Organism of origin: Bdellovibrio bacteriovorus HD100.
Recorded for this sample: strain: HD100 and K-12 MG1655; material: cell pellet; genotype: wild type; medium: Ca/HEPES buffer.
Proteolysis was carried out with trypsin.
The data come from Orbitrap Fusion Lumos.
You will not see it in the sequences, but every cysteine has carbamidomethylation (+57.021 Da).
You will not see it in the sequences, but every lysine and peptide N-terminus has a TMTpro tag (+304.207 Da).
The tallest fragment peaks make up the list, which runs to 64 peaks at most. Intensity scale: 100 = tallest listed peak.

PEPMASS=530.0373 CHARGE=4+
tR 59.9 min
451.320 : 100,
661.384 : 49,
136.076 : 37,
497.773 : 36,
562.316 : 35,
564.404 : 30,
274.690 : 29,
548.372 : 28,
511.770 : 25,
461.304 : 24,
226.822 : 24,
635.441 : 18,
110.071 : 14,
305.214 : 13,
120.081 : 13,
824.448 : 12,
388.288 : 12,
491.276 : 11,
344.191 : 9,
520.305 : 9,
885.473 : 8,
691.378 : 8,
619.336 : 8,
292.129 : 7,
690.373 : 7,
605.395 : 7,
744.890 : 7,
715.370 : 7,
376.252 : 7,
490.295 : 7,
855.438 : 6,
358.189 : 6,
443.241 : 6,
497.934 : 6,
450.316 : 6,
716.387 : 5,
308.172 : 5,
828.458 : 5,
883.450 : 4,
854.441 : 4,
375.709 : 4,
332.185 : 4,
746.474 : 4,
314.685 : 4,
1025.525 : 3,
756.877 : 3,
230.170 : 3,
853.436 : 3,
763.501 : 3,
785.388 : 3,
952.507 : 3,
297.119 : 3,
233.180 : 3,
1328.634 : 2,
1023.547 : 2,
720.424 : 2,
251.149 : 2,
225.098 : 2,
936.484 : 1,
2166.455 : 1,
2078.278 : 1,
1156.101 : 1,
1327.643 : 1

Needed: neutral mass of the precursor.
Multiplying (m/z − 1.00728) by 4 gives a neutral mass of 2116.120 Da.

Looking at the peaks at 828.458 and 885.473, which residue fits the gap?
A residue mass of 57.021, that of glycine (G), matches the observed gap of 57.015.

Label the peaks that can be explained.
y1 +K (451.320), y2 +P (548.372), y2 2+ (274.690), y3 +G (605.395), y4 +D (720.424), b1 +A (376.252), b2 +D (491.276), b4 +SH (715.370), b4 2+ (358.189), b5 +L (828.458), b6 +G (885.473), b6 2+ (443.241), b7 2+ +H (511.770), b11 2+ (756.877), b12 2+ +G (785.388), int. HLG (308.172), immonium H (110.071), immonium F (120.081), whole tag (305.214)

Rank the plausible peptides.
ADSHLGHLFDDGPK
Match confidence: 99%
Probable second peptide in the scan: GAEVYQAIK, 3+, precursor 529.65. Ions: b3 (562.316), y2 (564.404), y3 (635.441), b4 (661.384), y4 (763.501), b5 (824.448), b6 (952.507), b7 (1023.547)